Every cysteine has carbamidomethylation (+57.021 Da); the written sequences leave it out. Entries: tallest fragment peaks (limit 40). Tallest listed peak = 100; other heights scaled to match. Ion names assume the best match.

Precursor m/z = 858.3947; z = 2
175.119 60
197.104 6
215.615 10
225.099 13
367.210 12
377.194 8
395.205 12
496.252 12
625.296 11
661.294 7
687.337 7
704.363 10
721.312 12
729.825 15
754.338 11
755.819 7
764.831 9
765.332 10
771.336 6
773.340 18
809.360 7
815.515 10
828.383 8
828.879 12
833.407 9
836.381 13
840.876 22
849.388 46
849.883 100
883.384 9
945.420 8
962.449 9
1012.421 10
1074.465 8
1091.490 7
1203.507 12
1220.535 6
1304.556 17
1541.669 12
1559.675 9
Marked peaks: 175.119 = y1 | 197.104 = SH-CO internal | 225.099 = SH internal | 367.210 = a4 | 377.194 = b4-H2O | 395.205 = b4 | 496.252 = b5 | 625.296 = b6 | 661.294 = y10^2 | 687.337 = y5-NH3 | 704.363 = y5 | 721.312 = y11-NH3^2 | 729.825 = y11^2 | 754.338 = b7 | 764.831 = y12-NH3^2 | 765.332 = y12-NH3^2 M+1 | 771.336 = b13^2 | 773.340 = y12^2 | 833.407 = y6 | 849.388 = precursor-H2O^2 | 849.883 = precursor-NH3^2 | 883.384 = b8 | 945.420 = y7-NH3 | 962.449 = y7 | 1012.421 = b9 | 1074.465 = y8-NH3 | 1091.490 = y8 | 1203.507 = y9-NH3 | 1220.535 = y9 | 1304.556 = y10-NH3 | 1541.669 = b13
Peptide: VASHTEEEEMNQRR
Match confidence: 99%
Alternatives: -
PTMs: none
Chemical formula: C67H110N24O27S
Calculated mass: 1714.7693 Da
Share of listed intensity explained: 83%
Cleavages seen: 9 of 13
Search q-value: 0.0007
Source protein: Uncharacterized protein (NITINOP_3025, A0A0S4KXE3)
Measured neutral mass: 1714.775 Da

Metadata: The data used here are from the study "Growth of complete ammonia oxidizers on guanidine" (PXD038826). The biological source of the sample is Candidatus Nitrospira inopinata. The peptides come from proteins digested with trypsin. Precursors were fragmented using HCD; instrument: Q Exactive HF.